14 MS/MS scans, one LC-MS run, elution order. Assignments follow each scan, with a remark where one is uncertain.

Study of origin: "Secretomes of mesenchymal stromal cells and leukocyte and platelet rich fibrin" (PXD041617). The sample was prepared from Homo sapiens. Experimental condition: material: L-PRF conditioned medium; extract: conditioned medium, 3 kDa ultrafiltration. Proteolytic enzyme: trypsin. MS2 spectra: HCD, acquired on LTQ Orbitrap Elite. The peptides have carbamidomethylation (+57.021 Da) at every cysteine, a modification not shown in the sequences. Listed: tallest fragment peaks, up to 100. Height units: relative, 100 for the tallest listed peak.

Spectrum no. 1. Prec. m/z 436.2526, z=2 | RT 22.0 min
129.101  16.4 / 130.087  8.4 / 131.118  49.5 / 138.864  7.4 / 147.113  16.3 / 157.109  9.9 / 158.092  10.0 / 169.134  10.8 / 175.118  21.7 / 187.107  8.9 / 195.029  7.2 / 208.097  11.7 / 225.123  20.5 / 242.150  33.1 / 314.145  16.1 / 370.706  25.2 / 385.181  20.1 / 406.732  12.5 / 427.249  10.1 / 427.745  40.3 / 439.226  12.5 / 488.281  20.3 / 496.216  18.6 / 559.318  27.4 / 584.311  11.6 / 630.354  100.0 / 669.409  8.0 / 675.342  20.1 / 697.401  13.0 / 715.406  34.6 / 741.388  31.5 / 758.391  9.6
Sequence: none found

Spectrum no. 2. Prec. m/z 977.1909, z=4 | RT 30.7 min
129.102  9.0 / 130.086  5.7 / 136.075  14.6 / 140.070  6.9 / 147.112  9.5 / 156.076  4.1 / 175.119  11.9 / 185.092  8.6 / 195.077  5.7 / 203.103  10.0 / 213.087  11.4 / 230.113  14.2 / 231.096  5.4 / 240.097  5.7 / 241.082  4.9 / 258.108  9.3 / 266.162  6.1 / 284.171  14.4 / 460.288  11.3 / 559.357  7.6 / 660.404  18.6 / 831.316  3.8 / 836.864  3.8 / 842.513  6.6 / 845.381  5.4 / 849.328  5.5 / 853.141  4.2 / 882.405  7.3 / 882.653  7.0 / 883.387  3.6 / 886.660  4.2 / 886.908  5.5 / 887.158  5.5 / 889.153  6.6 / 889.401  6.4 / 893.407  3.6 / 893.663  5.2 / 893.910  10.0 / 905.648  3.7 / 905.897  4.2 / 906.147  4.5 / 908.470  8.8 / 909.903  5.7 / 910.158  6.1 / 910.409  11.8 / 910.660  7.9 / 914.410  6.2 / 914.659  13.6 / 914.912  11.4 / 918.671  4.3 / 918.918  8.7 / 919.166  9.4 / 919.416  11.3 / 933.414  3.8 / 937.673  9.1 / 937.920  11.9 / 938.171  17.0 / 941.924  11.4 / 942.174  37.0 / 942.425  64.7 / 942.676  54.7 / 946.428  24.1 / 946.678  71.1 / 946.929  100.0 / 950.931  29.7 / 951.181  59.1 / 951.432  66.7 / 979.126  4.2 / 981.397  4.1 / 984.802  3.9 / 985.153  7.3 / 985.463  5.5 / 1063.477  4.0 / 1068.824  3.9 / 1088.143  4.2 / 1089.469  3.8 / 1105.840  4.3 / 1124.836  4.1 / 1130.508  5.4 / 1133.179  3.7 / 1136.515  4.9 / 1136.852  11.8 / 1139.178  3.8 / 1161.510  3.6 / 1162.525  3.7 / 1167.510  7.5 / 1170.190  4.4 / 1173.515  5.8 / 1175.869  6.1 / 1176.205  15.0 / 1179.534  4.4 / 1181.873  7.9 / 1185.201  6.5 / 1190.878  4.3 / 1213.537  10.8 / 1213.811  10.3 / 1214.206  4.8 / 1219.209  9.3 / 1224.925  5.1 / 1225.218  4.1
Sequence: no reliable match

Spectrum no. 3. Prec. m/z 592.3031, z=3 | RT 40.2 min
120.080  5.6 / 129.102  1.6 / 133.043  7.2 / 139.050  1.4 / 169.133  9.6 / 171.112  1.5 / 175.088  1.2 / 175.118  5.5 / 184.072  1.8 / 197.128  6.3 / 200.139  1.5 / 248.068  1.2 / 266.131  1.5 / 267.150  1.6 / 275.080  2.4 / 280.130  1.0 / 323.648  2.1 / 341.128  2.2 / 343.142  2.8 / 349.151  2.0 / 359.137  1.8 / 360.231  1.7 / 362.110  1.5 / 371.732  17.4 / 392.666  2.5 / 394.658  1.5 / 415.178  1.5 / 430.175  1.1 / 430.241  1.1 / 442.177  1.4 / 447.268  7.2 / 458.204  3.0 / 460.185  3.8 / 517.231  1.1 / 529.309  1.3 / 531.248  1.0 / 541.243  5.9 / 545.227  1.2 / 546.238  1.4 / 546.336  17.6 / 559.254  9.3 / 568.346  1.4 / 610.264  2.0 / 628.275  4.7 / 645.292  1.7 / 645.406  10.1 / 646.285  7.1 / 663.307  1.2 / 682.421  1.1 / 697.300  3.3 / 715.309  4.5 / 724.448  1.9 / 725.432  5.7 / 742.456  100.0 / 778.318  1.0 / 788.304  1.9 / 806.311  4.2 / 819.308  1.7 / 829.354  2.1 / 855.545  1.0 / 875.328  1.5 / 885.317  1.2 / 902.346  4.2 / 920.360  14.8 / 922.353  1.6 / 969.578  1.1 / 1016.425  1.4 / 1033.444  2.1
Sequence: unassigned

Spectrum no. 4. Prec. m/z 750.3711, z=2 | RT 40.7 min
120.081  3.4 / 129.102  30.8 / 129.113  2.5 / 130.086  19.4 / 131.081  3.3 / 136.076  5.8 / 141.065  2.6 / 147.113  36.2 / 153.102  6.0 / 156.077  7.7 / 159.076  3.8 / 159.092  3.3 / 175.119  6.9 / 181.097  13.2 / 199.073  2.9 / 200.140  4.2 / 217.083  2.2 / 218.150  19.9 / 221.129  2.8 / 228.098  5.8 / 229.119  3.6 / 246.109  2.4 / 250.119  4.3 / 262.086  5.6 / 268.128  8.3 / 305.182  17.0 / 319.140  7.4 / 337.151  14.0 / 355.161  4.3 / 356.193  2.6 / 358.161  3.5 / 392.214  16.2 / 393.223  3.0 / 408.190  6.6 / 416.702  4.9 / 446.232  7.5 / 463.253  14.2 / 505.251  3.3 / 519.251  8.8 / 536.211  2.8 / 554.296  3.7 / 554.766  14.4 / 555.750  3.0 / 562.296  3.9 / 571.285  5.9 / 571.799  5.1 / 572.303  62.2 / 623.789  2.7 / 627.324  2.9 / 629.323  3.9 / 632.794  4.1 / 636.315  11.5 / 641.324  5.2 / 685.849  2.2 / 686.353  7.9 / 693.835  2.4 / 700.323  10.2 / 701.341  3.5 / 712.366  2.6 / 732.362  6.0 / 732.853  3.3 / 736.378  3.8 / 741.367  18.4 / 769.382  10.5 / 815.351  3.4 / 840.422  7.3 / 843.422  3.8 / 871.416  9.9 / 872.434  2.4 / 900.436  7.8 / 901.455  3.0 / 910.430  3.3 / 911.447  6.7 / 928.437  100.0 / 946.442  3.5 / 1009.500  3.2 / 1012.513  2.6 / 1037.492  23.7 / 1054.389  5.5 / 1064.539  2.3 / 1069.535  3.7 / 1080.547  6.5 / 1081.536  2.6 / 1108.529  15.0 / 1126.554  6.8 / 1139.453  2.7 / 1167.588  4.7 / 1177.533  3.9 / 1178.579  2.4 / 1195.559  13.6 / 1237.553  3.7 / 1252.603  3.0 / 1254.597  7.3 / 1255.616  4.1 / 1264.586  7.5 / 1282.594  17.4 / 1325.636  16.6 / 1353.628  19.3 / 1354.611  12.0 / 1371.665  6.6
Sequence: not identified

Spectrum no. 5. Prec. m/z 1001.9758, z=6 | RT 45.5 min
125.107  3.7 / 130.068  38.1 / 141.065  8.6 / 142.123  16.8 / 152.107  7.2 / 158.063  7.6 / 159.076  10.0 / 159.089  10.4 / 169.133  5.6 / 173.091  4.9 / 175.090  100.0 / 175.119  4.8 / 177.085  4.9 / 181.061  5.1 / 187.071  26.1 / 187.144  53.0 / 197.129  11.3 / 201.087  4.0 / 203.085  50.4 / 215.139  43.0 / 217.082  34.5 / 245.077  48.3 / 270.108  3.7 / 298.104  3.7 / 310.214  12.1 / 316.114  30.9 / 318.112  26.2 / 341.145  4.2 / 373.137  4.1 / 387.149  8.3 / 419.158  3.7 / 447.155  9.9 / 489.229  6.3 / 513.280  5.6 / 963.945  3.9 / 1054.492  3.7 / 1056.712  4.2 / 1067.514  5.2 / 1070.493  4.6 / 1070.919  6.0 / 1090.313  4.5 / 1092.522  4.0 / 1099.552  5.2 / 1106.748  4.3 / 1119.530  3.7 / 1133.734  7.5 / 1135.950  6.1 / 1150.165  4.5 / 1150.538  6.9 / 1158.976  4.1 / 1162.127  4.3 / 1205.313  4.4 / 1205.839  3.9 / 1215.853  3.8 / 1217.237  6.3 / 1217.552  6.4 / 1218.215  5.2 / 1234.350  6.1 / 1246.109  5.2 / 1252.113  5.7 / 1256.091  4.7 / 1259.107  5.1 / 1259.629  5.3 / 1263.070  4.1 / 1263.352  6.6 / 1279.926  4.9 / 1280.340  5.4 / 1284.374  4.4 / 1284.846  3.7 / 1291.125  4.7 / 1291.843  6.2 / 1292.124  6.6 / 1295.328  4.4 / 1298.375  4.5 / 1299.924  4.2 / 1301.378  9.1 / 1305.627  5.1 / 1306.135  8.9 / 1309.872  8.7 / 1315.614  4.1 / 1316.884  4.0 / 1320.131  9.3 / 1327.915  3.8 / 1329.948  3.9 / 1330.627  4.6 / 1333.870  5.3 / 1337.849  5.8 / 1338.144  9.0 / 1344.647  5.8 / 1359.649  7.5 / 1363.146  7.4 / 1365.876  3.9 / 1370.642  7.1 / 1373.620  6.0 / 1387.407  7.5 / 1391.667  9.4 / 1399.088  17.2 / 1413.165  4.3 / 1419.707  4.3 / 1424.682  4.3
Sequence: no peptide assigned

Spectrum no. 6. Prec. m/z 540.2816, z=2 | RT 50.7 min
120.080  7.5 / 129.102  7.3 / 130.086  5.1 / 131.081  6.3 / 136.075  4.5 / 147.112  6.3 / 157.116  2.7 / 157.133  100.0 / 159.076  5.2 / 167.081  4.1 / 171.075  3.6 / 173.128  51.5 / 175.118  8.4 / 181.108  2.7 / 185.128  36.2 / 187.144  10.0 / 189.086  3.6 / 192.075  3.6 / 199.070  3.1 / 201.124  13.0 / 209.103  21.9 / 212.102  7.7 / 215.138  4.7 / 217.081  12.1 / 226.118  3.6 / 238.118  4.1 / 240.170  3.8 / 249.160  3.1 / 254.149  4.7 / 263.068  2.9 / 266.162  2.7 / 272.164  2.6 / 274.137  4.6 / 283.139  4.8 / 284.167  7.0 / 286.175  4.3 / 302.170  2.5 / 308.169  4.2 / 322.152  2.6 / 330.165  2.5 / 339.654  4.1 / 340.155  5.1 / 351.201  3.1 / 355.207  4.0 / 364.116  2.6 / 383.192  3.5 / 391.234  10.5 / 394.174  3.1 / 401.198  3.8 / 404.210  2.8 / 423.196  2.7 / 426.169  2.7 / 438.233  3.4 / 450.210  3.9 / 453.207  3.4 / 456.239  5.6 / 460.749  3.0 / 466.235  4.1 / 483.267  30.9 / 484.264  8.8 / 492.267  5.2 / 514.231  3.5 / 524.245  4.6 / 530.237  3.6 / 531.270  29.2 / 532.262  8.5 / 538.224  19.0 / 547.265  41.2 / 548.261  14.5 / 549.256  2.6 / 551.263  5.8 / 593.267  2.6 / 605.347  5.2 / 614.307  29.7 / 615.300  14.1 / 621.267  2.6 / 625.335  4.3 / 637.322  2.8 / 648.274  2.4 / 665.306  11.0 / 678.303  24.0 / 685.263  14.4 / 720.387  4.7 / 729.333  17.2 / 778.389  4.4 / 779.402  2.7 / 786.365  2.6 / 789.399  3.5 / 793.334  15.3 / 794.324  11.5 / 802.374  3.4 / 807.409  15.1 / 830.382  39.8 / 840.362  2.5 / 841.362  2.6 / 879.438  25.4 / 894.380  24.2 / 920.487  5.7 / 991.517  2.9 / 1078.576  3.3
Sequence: TVTINCPFK
Estimated confidence: high
Other candidates: nothing close
Fragment matches: 120.080 Imm-F, 129.102 y1-H2O+, 130.086 y1-NH3+, 147.112 y1+, 173.128 a2+, 201.124 b2+, 302.170 b3+, 391.234 y3+, 531.270 precursor-H2O++, 551.263 y4+, 648.274 y5-NH3+, 665.306 y5+, 778.389 y6+, 879.438 y7+
Further peaks fit a co-eluting peptide: ALTDMPQM(+15.99)R, charge 2, m/z 539.75; its peaks: 175.118 y1+, 185.128 b2+, 286.175 b3+, 322.152 y2+, 450.210 y3+, 547.265 y4+, 678.303 y5+, 793.334 y6+, 894.380 y7+

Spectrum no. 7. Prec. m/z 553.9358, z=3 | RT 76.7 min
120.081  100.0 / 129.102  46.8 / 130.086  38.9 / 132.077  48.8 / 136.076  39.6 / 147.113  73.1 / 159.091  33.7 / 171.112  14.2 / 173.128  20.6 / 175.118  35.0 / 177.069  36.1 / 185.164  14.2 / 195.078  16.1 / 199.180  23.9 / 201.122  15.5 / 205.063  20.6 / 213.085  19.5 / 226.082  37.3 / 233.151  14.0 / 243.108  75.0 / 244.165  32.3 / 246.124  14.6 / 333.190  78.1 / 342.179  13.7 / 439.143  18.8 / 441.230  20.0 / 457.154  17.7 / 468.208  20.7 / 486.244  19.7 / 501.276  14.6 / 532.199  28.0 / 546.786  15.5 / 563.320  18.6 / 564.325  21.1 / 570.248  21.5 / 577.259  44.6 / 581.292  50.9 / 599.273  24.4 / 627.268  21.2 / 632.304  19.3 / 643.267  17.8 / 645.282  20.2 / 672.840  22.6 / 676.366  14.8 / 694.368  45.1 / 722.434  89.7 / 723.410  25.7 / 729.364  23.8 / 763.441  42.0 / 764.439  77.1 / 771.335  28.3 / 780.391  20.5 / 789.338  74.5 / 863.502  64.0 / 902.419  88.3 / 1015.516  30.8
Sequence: unidentified

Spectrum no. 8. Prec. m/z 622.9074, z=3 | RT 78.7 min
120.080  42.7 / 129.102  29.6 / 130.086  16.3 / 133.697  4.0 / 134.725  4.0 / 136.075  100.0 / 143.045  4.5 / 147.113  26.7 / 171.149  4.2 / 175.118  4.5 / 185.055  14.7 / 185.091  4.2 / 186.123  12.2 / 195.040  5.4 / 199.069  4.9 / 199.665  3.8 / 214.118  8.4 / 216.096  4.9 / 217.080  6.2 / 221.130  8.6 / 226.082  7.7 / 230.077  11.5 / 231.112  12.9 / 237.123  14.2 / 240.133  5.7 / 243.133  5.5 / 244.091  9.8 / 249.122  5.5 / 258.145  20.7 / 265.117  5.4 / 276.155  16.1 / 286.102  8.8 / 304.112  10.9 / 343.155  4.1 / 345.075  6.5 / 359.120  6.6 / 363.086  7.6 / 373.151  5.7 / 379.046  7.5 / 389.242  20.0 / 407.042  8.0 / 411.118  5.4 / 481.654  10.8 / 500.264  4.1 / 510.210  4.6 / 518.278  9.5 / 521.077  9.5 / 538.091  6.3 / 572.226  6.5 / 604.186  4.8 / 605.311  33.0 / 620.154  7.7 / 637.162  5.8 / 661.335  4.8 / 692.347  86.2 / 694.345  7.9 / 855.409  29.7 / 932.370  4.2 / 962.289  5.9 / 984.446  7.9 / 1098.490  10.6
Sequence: no peptide assigned

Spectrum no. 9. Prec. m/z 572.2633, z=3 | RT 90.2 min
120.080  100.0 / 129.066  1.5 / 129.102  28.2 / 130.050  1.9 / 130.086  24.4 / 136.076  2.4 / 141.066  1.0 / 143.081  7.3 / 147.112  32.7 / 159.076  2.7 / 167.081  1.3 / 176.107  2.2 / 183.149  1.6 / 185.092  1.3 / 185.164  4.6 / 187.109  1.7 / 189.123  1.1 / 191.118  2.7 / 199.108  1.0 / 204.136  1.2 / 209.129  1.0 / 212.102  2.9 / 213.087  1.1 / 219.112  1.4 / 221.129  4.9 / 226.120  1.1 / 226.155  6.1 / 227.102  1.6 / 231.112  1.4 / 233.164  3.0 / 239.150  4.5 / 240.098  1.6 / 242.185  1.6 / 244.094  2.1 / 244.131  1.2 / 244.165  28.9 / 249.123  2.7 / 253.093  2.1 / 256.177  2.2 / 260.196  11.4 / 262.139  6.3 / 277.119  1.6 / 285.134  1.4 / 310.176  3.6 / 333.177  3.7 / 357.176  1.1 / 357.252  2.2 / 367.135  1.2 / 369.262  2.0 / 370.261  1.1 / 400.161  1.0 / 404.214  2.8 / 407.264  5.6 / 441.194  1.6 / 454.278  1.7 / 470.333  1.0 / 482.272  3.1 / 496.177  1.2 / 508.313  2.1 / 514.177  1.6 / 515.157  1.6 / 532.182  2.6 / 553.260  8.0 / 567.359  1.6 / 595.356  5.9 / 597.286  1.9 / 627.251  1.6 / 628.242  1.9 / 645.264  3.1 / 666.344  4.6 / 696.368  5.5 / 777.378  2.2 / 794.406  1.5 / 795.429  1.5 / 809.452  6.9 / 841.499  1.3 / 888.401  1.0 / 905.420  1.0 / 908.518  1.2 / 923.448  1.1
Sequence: no peptide assigned

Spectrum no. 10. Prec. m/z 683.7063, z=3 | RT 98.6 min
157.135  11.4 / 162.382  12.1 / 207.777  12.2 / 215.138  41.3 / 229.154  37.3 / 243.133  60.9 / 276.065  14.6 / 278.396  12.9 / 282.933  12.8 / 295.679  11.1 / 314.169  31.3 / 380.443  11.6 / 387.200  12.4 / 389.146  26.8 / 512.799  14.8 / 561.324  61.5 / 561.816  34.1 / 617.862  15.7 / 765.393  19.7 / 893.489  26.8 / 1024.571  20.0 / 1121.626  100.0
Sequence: LTELLENDPSVRAIHDVK
Estimated confidence: low
Other candidates: nothing close
Fragment matches: 215.138 b2+, 229.154 y2-NH3+, 243.133 int(EL), 512.799 y9++, 561.324 y10++, 1024.571 y9+, 1121.626 y10+

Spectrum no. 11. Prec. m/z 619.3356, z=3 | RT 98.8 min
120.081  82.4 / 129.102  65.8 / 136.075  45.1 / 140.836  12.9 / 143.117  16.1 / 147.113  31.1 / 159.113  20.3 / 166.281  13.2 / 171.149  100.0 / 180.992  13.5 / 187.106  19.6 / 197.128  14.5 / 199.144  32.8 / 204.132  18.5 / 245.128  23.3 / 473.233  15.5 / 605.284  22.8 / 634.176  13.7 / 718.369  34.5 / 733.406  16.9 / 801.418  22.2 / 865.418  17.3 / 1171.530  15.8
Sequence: unknown

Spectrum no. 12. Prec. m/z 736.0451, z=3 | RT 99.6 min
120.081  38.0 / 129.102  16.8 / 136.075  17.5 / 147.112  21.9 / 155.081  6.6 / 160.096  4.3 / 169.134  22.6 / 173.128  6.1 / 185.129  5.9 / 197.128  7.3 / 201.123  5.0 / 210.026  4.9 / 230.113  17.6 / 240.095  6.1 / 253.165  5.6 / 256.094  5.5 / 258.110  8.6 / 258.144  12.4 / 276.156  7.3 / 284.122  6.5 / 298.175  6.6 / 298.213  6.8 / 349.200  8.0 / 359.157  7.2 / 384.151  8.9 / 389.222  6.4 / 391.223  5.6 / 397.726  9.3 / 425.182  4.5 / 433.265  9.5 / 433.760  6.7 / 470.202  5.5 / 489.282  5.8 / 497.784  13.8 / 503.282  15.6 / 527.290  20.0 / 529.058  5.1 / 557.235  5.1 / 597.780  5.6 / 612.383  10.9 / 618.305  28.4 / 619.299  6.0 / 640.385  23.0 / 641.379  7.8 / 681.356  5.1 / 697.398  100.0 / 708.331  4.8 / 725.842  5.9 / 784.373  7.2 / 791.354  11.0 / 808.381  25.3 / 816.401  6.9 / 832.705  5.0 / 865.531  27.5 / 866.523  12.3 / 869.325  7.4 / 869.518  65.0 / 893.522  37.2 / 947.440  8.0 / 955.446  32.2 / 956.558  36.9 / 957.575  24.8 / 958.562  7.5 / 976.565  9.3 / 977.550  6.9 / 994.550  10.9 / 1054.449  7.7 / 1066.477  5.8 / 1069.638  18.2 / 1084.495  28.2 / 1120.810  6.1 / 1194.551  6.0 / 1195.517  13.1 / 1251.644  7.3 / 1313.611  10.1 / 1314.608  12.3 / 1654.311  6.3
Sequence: none found

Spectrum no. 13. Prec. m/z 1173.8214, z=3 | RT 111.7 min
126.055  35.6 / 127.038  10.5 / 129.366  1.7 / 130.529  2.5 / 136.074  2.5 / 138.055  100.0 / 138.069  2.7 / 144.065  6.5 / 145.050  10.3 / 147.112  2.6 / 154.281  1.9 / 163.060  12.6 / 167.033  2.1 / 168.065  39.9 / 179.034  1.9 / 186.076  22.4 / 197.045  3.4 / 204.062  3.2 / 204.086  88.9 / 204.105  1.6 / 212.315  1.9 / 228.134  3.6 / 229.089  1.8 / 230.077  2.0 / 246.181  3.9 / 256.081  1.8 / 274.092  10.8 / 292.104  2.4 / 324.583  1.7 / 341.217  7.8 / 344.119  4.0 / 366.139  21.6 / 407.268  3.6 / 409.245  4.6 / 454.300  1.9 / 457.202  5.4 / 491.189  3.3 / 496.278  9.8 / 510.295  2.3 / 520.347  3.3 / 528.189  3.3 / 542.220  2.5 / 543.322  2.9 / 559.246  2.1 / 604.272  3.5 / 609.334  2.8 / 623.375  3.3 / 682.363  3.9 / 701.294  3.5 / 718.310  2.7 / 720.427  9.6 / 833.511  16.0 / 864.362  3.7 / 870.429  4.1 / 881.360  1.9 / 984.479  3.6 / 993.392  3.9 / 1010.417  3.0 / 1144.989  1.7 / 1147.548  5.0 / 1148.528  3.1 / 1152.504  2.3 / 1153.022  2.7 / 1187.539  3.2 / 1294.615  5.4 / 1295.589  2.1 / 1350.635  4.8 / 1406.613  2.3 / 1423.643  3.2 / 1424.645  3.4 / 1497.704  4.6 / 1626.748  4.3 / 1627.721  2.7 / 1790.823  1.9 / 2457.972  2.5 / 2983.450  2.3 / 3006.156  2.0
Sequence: not identified

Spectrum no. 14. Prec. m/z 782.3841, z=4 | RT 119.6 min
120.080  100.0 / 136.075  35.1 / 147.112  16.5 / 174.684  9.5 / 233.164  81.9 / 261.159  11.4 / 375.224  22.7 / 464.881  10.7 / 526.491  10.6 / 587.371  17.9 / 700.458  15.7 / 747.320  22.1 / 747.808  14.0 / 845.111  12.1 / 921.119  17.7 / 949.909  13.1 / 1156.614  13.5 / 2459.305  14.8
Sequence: not identified